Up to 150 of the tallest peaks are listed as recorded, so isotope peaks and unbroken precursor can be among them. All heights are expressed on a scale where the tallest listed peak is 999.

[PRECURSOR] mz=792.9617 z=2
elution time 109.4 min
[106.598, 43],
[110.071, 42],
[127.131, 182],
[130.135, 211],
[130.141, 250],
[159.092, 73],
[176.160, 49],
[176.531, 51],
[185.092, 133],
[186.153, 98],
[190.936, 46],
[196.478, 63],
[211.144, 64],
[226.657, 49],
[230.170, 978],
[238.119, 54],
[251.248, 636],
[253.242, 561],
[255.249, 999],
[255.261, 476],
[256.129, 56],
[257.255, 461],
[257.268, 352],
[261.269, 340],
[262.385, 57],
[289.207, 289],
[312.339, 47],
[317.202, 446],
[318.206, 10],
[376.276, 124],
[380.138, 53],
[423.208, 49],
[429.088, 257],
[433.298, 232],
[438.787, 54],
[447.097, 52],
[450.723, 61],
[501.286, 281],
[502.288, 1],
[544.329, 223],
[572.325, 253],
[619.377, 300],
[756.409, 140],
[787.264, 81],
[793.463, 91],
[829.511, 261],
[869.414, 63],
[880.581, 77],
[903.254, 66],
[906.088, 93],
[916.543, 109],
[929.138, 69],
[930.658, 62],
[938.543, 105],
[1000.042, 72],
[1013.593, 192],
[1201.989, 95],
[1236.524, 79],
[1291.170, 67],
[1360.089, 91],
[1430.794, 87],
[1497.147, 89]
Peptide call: [TMT6plex]-SPSAPSPLWGK[TMT6plex] (99%)
Molecular formula: C68[13C]8H119N15[15N]2O19 | Calculated mass: 1583.9077 Da | Error: +0.7 ppm | Share of listed intensity explained: 42% | Cleavages seen: 8 of 10 | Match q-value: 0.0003 | Protein: Dol-P-Man:Man(5)GlcNAc(2)-PP-Dol alpha-1,3-mannosyltransferase (A0A3Q2DE59) | Residues: 9-19 | Residues whose order the peaks leave open: P2-S3, P7-L8
Peak labels: 376.276: y1+ | 433.298: y2+ | 619.377: y3+ | 829.511: y5+ | 916.543: y6+ | 1013.593: y7+ | 317.202: b1+ | 501.286: b3+ | 572.325: b4+ | 756.409: b6+ | 289.207: a1+ | 544.329: a4+ | 238.119: PSA-H2O internal | 256.129: PSA internal | 159.092: immonium W | 230.170: cleaved tag | 127.131: reporter | 130.135: reporter | 130.141: reporter | 318.206: b1+ 13C | 502.288: b3+ 13C

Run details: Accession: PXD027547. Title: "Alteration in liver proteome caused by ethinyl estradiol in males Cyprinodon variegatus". The biological source of the sample is Cyprinodon variegatus. Sample conditions: run type: fraction series; material: liver; sex: male; TMT mix: 5 ethinyl estradiol 100 ng/L pools and 5 solvent control (DMSO) pools; time: 7 days exposure. Cleaved with trypsin. Recorded on LTQ Orbitrap Elite.